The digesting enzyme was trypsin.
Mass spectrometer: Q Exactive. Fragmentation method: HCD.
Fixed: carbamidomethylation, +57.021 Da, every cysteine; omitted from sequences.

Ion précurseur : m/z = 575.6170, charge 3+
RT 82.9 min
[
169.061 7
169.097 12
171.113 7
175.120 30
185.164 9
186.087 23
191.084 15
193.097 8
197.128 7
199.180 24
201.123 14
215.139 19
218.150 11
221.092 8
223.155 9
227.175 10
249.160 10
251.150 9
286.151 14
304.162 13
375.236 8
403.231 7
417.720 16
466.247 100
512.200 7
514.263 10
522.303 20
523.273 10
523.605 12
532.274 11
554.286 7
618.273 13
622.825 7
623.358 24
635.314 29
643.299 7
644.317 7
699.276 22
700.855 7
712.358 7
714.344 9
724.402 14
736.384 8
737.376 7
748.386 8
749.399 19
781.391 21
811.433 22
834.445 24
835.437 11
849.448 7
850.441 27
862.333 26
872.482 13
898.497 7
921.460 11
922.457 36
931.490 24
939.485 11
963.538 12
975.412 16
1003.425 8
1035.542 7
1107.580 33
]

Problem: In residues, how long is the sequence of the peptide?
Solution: Length: 15 residues.

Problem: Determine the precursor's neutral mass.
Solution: 1723.829 Da, which is the difference m/z − 1.00728 multiplied by 3.

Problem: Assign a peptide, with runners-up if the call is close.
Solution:
- YGM(ox)IHPAQSTTFTVR (0.99)

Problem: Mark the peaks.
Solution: 175.120 y1, 375.236 y3, 522.303 y4, 623.358 y5, 724.402 y6, 811.433 y7, 939.485 y8, 1107.580 y10, 554.286 y10^2, 622.825 y11^2, 781.391 y14^2, 221.092 b2, 618.273 b5, 922.457 y8-NH3, 749.399 y14-CH4SO^2, 193.097 a2

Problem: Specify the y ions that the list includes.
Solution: y1, y3, y4, y5, y6, y7, y8, y10, y11 and y14.